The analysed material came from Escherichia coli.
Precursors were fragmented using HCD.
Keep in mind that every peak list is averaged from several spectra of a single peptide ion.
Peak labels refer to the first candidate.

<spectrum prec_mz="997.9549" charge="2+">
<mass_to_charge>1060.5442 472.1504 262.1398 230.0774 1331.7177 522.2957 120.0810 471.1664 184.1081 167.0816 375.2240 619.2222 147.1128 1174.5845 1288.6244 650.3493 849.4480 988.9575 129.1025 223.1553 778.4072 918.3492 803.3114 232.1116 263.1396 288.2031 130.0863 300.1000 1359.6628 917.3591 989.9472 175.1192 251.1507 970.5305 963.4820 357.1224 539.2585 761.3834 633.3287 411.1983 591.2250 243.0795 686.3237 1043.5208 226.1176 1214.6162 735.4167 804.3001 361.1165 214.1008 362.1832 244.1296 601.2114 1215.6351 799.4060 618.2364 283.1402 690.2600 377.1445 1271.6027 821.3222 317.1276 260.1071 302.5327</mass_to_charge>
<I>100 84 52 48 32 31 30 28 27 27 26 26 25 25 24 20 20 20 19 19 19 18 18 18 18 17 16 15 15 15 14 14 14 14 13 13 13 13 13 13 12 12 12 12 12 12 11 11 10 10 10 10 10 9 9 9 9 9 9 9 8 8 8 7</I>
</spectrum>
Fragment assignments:
- y1 +K, 147.11
- y2 +D, 262.14
- y3 +I, 375.22
- y4 +F, 522.30
- y5 +Q, 650.35
- y6 +Q, 778.41
- y7 +A, 849.45
- y8 +N, 963.48
- y9 +P, 1060.54
- y10 +N, 1174.58
- y11 +N, 1288.62
- y12 +A, 1359.66
- b2 +QM, 260.11
- b3 +G, 317.13
- b8, 821.32
- y1-H2O, 129.10
- y1-NH3, 130.09
- y2-H2O, 244.13
- y5-NH3, 633.33
- y6-NH3, 761.38
- y9-NH3, 1043.52
- y11-NH3, 1271.60
- b2-NH3, 243.08
- b3-NH3, 300.10
- b4-NH3, 357.12
- b5-H2O, 471.17
- b5-NH3, 472.15
- b6-H2O, 618.24
- b6-NH3, 619.22
- b7-NH3, 690.26
- b8-H2O, 803.31
- b8-NH3, 804.30
- b9-H2O, 917.36
- b9-NH3, 918.35
- a2, 232.11
- parent-H2O²⁺, 988.96
- int. GGD, 230.08
- int. PNA, 283.14
- int. MGGD, 361.12
- int. GGDF, 377.14
- int. PNAQ, 411.20
- int. PNAQQ, 539.26
- int. PNAQQF, 686.32
- imm(F), 120.08
- y2 iso1, 263.14
Leading candidate: QMGGDFANNPNAQQFIDK - near certain
Calculated mass: 1993.8952 Da; Bonds covered: 14 of 17; Species: Escherichia coli; Order not shown by the fragments: Q1-M2, G4-F6